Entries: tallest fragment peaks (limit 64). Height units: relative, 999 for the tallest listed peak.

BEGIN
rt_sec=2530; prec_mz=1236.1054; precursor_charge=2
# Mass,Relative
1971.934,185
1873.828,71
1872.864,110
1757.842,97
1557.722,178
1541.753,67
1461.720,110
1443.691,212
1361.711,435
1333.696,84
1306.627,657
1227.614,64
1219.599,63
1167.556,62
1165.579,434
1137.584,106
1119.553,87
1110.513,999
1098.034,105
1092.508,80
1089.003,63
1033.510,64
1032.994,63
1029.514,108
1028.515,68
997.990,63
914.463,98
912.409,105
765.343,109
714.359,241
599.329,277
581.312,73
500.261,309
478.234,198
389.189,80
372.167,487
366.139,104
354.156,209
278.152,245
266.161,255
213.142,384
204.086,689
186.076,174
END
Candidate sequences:
1. AYHKVDSINHPVPTFGTEAEMK 0.99
Modifications: none; Elemental formula: C110H167N29O34S; Error: +0.5 ppm; Intensity explained: 75%; Bond coverage: 13 of 21; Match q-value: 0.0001; Source protein: Arginine kinase (DPMN_045310, A0A9D4I1A3); Measured neutral mass: 2470.196 Da; Order not shown by the fragments: A1-H3, S7-I8, P11-V12, P13-T14, G16-E18, M21-K22
Identified fragments: HK internal at 266.161 | y2 at 278.152 | b3-H2O at 354.156 | b3 at 372.167 | y3-H2O at 389.189 | y4 at 478.234 | b4 at 500.261 | b5-H2O at 581.312 | b5 at 599.329 | b6 at 714.359 | y7 at 765.343 | y8 at 912.409 | b8 at 914.463 | b9 at 1028.515 | b19²⁺ at 1032.994 | b20-NH3²⁺ at 1089.003 | y10-H2O at 1092.508 | y10 at 1110.513 | a10 at 1137.584 | b10 at 1165.579 | precursor-NH3²⁺ at 1227.614 | y12 at 1306.627 | a12 at 1333.696 | b12 at 1361.711 | y13 at 1443.691 | y14 at 1557.722 | y16 at 1757.842 | y17 at 1872.864 | y18 at 1971.934

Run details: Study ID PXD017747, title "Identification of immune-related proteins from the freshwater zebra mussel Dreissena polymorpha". Species of origin: Dreissena polymorpha. Digest: trypsin. Spectra from Q Exactive HF.